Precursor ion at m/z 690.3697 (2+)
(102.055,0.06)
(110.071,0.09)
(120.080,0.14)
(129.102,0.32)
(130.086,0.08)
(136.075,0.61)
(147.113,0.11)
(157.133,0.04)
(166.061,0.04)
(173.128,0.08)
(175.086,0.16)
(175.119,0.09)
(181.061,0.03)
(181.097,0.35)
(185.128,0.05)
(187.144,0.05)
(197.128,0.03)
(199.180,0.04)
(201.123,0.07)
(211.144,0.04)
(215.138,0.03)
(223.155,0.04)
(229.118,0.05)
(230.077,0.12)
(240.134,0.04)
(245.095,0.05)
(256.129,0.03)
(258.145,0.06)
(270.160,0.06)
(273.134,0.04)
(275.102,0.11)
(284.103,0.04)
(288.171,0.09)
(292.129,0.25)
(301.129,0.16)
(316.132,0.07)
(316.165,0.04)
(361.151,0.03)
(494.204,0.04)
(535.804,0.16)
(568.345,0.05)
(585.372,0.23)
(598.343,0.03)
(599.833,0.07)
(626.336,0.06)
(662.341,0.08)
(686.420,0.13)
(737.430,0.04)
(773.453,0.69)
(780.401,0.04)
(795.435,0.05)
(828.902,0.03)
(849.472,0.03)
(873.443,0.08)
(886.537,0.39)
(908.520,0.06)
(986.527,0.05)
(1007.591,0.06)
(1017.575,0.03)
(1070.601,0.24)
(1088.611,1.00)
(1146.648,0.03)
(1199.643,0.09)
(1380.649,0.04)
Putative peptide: YQW(+15.99)LSTPLSIR
Confidence: 0.99
Modifications: oxidation on W3; Calculated monoisotopic mass: 1378.7245 Da; Matched intensity: 59%; Backbone bonds with an ion: 6 of 10; Neutral mass: 1378.725 Da; Order taken from the database: Y1-Q2, P7-I10
Ions assigned: 175.12 -> y1; 585.37 -> y5; 686.42 -> y6; 773.45 -> y7; 886.54 -> y8; 1088.61 -> y9; 292.13 -> b2; 494.20 -> b3; 568.35 -> y5-NH3; 1070.60 -> y9-H2O; 535.80 -> y9-H2O++; 1199.64 -> y10-NH3; 599.83 -> y10-H2O++; 275.10 -> b2-NH3; 173.13 -> int LS-CO; 201.12 -> int LS; 211.14 -> int PL; 288.17 -> int W(+15.99)L-CO; 316.17 -> int W(+15.99)L; 136.08 -> immonium Y

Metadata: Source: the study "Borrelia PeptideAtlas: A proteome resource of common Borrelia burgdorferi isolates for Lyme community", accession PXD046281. The analysed material came from Borreliella burgdorferi. Conditions of this sample: run type: fraction series; strain: B31-5A4; extract: total proteome, high pH reversed-phase fractionation; fraction: fraction 2.